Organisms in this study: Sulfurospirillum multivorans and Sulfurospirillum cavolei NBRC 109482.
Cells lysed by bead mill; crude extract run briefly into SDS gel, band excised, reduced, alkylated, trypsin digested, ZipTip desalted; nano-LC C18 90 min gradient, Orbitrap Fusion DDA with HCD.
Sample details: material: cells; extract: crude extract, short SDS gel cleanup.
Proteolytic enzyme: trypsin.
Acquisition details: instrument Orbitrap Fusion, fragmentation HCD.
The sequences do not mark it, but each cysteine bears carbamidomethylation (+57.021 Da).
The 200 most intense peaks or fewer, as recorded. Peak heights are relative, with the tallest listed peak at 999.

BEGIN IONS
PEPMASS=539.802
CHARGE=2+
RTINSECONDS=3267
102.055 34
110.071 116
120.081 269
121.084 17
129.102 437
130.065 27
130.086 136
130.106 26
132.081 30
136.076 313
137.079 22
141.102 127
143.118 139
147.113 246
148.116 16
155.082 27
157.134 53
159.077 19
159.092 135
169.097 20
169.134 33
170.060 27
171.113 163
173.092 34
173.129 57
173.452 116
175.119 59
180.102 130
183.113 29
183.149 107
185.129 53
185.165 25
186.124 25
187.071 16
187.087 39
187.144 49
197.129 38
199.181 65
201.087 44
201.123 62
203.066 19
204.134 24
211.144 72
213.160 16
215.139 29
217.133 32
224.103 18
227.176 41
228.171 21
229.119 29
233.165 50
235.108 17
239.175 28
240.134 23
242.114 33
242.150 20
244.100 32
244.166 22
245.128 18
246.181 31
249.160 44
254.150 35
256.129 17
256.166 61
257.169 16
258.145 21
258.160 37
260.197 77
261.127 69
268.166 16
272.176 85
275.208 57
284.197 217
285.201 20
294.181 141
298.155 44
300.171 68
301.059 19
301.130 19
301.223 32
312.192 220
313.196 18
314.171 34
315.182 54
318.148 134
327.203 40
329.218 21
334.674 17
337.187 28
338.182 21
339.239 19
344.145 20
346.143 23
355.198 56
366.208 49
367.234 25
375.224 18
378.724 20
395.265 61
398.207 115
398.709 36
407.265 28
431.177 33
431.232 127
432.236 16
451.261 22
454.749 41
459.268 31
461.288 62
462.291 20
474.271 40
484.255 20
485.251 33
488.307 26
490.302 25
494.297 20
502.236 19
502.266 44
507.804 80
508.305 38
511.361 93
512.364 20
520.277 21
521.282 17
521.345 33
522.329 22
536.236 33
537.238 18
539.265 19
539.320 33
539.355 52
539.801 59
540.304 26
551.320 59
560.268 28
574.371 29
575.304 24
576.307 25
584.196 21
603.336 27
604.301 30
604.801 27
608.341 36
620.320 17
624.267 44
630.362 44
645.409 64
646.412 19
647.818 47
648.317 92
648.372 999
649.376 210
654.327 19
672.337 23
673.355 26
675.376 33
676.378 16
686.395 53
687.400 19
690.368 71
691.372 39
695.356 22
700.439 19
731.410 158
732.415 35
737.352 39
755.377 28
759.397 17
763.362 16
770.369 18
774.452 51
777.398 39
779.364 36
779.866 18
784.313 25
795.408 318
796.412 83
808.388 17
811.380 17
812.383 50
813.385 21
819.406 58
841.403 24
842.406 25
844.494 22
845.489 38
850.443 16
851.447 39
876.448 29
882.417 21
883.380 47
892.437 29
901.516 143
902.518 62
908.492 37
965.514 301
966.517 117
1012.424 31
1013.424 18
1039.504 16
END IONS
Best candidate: IGIM(+15.99)PGSIFK (0.99)
Modified residues: oxidation on M4
Elemental formula: C50H83N11O13S
Explained intensity: 48%
Bonds covered: 9 of 9
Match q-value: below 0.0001
Protein: Succinate--CoA ligase [ADP-forming] subunit alpha (sucD, A0AA86AN73)
Position in protein: 135-144
Taxon: Sulfurospirillum multivorans
Measured neutral mass: 1077.589 Da
Order taken from the database: none
Fragment ions:
147.113	y1
294.181	y2
407.265	y3
494.297	y4
551.320	y5
648.372	y6
795.408	y7
398.207	y7^2+
908.492	y8
454.749	y8^2+
965.514	y9
171.113	b2
284.197	b3
431.232	b4
672.337	b7
129.102	y1-H2O
130.086	y1-NH3
630.362	y6-H2O
731.410	y7-CH4SO
777.398	y7-H2O
366.208	y7-CH4SO^2+
844.494	y8-CH4SO
901.516	y9-CH4SO
367.234	b4-CH4SO
608.341	b7-CH4SO
654.327	b7-H2O
143.118	a2
507.804	precursor-CH4SO^2+
539.801	precursor^2+
224.103	int. PGS-H2O
240.134	int. GSI-H2O
242.114	int. PGS
258.145	int. GSI
318.148	int. GIM(+15.99)
355.198	int. PGSI
502.266	int. PGSIF
120.081	F immonium
121.084	F immonium iso1
130.106	y1-H2O iso1
148.116	y1 iso1
285.201	b3 iso1
398.709	y7^2+ iso1
432.236	b4 iso1
508.305	precursor-CH4SO^2+ iso1
540.304	precursor^2+ iso1
649.376	y6 iso1
732.415	y7-CH4SO iso1
796.412	y7 iso1
902.518	y9-CH4SO iso1
966.517	y9 iso1